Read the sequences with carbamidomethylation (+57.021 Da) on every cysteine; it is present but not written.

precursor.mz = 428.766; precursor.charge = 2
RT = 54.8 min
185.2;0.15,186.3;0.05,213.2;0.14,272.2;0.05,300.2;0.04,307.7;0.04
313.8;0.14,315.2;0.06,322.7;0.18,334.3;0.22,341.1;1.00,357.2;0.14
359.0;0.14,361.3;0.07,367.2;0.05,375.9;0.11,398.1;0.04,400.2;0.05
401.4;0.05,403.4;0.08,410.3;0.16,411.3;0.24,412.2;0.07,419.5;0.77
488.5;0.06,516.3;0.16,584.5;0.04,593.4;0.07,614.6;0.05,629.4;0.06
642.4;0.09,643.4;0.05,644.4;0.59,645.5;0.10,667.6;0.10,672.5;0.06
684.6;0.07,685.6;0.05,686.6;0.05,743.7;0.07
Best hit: LVQLEVR
Assignment confidence: 90%
Modifications: none; Calculated mass: 855.5178 Da; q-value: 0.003; Protein match: Threonine dehydratase (ilvA, Q1D012); Location: 329-335; Residues the ladder does not order: E5-R7
Identified fragments: 403.4 (y3+) | 516.3 (y4+) | 644.4 (y5+) | 322.7 (y5++) | 743.7 (y6+) | 213.2 (b2+) | 341.1 (b3+) | 313.8 (y5-H2O++) | 185.2 (a2+) | 419.5 (precursor-H2O++) | 645.5 (y5+ M+1)

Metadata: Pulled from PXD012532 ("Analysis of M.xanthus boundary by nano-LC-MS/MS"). Taxonomy: Myxococcus xanthus DK 1622. Sample details: strain: DK1622; material: colony cells from interaction zone; medium: CTT agar (1.5%); pairing: wild type with wild type (non-boundary); genotype: wild type. Enzymatic digestion was performed using trypsin. The spectra come from LTQ Orbitrap Velos, and fragmentation was by CID. Low-resolution MS/MS; allow 0.5 m/z on fragment masses.